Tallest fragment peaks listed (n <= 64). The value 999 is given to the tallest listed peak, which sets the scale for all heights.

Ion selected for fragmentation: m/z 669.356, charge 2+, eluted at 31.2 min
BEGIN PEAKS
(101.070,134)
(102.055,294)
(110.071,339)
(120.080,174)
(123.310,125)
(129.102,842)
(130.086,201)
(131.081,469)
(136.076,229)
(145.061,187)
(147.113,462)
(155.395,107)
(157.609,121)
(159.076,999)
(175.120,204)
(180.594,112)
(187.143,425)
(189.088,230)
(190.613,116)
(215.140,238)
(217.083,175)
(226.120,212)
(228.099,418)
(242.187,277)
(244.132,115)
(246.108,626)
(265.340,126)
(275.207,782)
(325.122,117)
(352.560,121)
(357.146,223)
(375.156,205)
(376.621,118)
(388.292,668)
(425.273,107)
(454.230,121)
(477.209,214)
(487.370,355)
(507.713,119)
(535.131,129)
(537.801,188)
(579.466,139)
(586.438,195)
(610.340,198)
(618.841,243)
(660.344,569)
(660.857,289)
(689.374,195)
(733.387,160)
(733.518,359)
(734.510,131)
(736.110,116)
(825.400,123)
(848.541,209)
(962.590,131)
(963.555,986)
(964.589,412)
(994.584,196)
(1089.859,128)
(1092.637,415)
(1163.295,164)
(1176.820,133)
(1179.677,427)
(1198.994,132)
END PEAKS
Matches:
  TGSEN(deam)DFVVLKK	95%
Mods: deamidation on N5 | Bond coverage: 9 of 11 | Organism: Homo sapiens
Annotation:
ion	m/z
imm. E	102.055
imm. F	120.080
y1-H2O	129.102
y1-NH3	130.086
a2	131.081
internal GS	145.061
y1	147.113
b2	159.076
internal SE-CO	189.088
internal SE	217.083
b3-H2O	228.099
internal LK	242.187
b3	246.108
y2	275.207
b4-H2O	357.146
b4	375.156
y3	388.292
y4	487.370
y9-H2O^2	537.801
y5	586.438
precursor-H2O^2	660.344
y7	848.541
y8	963.555

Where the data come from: The sample material stems from Homo sapiens. Digestion enzyme: trypsin. The peptide ions were fragmented by HCD.